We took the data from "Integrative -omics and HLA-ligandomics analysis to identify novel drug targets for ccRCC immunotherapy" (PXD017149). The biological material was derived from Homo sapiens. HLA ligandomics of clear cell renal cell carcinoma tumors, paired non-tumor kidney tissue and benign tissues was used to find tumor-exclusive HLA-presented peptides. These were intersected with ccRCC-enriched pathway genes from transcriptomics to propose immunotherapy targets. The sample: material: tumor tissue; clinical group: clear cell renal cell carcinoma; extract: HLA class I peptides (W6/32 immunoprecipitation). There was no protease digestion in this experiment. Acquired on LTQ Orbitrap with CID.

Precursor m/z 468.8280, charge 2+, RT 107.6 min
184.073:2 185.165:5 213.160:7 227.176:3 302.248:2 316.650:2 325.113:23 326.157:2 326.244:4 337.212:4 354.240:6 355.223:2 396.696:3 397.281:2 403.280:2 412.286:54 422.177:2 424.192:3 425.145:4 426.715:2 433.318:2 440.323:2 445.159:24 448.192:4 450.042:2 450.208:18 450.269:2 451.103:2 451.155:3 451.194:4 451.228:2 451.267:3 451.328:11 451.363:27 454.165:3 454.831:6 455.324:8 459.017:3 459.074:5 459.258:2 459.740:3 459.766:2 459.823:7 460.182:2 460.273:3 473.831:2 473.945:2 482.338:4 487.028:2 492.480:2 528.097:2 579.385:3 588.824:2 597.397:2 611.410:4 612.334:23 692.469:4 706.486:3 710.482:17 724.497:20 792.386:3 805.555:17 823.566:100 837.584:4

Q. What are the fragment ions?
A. y4 at 455.324, y6 at 611.410, y7 at 724.497, y8 at 837.584, b2 at 213.160, b3 at 326.244, b5 at 482.338, b6 at 579.385, b7 at 692.469, b8 at 805.555, y2-H2O at 227.176, a2 at 185.165, precursor-H2O^2 at 459.823

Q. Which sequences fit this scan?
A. VILGVPLII (99%)

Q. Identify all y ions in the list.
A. y4, y6, y7 and y8.

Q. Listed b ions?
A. b2, b3, b5, b6, b7 and b8.

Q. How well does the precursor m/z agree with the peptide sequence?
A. The m/z should be 468.8282 in theory, so the error is -0.5 ppm.